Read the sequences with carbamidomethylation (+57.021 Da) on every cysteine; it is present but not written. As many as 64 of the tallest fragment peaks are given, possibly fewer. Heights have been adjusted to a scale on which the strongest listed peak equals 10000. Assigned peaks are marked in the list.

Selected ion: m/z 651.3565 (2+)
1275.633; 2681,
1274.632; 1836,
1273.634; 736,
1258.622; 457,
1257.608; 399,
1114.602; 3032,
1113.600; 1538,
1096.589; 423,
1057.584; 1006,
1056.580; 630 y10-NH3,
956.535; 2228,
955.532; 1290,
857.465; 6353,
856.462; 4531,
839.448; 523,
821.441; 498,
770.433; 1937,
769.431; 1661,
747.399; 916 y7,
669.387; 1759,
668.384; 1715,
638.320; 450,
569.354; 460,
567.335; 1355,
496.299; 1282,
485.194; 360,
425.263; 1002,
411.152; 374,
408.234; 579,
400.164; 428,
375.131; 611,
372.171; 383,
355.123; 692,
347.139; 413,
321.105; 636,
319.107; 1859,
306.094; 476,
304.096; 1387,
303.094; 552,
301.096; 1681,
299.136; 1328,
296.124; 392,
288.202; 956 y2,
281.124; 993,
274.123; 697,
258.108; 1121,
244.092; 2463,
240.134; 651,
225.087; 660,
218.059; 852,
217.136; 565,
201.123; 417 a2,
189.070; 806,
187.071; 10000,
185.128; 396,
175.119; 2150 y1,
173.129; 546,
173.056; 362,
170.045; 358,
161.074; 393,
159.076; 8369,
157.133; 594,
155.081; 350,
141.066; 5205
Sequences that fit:
1) LDLNVTTEGAIR: 90%
Modifications: none
Elemental formula: C55H96N16O20
Calculated monoisotopic mass: 1300.6987 Da
Mass error: -0.2 ppm
Precursor neutral mass: 1300.698 Da
Order taken from the database: L1-V5, T6-A10

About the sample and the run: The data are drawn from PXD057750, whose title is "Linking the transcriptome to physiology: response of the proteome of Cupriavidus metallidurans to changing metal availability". organism=Cupriavidus metallidurans CH34. The sample: medium: Tris-buffered mineral salt medium with sodium gluconate. Enzyme used for proteolysis: trypsin. The measurements used Orbitrap Exploris 480 as the mass spectrometer and HCD for fragmentation.